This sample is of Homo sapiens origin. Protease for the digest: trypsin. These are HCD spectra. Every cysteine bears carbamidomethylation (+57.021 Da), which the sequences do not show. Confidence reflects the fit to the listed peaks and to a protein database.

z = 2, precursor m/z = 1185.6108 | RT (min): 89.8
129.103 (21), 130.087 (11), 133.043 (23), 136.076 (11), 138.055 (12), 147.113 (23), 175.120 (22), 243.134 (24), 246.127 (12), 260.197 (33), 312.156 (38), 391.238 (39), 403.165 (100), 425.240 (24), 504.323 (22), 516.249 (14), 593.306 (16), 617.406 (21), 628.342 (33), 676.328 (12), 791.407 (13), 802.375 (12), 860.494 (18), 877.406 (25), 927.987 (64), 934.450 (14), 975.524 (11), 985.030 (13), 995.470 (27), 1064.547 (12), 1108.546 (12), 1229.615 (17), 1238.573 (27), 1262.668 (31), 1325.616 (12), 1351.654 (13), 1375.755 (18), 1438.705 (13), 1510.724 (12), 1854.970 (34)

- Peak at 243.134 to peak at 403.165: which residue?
  The spacing of 160.031 matches cysteine (C) with carbamidomethylation, whose residue mass is 160.031.

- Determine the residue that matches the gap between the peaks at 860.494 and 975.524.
  The residue matching the gap of 115.030 is aspartate (D), residue mass 115.027.

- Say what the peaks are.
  [(147.113, "y(1) +K"), (260.197, "y(2) +L"), (391.238, "y(3) +M"), (504.323, "y(4) +L"), (617.406, "y(5) +L"), (860.494, "y(7) +QD"), (975.524, "y(8) +D"), (1262.668, "y(11) +SSL"), (1375.755, "y(12) +L"), (1854.970, "y(17)"), (927.987, "y(17)²⁺"), (1064.547, "y(19)²⁺ +CL"), (243.134, "b(2) +IE"), (403.165, "b(3) +C"), (516.249, "b(4) +L"), (995.470, "b(9)"), (1108.546, "b(10) +L"), (1510.724, "b(14)"), (877.406, "b(16)²⁺ +QD"), (129.103, "y(1)-H2O"), (130.087, "y(1)-NH3"), (593.306, "int. PTSGHL"), (133.043, "imm C(cam)")]

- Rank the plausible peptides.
  * IECLPTSGHLSSLDQDLLMLK [99%]

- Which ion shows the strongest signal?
  m/z 403.165 = b(3); the first 3 residues (IEC), charge 1+.

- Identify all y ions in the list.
  y1, y2, y3, y4, y5, y7, y8, y11, y12, y17 and y19.

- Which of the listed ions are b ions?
  b2, b3, b4, b9, b10, b14 and b16.

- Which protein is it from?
  Oxysterol-binding protein-related protein 11 (OSBPL11, Q9BXB4), residues 238 to 258.